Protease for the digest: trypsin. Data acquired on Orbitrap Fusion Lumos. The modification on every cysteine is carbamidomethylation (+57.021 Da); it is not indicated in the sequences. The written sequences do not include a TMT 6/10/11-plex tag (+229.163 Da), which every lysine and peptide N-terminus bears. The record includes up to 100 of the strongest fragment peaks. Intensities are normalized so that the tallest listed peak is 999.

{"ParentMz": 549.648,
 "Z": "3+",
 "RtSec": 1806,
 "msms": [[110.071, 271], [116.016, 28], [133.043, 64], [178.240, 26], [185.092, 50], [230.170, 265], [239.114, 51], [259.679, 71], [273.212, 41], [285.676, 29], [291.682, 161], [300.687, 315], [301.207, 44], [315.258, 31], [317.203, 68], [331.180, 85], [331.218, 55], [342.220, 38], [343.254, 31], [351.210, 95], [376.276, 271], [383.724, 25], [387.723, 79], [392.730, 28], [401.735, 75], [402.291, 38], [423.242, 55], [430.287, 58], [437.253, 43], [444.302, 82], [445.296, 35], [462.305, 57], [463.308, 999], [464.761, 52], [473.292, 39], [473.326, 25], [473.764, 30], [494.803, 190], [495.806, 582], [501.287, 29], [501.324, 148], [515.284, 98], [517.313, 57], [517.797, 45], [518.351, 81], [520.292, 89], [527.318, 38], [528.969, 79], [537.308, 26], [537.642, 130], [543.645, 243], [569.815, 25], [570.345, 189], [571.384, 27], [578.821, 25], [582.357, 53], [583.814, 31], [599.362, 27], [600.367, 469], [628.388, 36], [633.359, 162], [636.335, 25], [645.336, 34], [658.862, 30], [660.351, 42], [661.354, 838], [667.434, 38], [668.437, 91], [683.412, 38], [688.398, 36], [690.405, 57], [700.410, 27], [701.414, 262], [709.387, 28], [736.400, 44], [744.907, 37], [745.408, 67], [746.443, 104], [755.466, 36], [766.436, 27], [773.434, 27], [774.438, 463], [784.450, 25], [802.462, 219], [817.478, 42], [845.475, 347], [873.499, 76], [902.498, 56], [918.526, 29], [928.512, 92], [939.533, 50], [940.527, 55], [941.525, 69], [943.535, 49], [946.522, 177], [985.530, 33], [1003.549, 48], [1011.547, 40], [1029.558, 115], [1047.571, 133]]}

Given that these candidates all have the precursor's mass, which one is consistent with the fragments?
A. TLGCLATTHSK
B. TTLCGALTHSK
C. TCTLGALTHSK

The peptide is TLGCLATTHSK (A). Count of matched b and y ions: 20 for A, 11 for B and 11 for C.

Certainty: 0.99
Annotated peaks:
  110.071 imm H
  133.043 imm C(cam)
  230.170 tag ion
  239.114 internal-TH
  291.682 y3-H2O(2+)
  300.687 y3(2+)
  331.218 b1
  351.210 y4(2+)
  376.276 y1
  392.730 y5-H2O(2+)
  401.735 y5(2+)
  437.253 y6(2+)
  444.302 b2
  445.296 y2-H2O
  463.308 y2
  473.326 a3
  501.324 b3
  543.645 precursor-H2O(3+)
  582.357 y3-H2O
  583.814 b9-H2O(2+)
  600.367 y3
  633.359 a4
  636.335 b10(2+)
  658.862 y10(2+)
  661.354 b4
  701.414 y4
  746.443 a5
  774.438 b5
  784.450 y5-H2O
  802.462 y5
  817.478 a6
  845.475 b6
  873.499 y6
  918.526 a7
  928.512 b7-H2O
  946.522 b7
  1029.558 b8-H2O
  1047.571 b8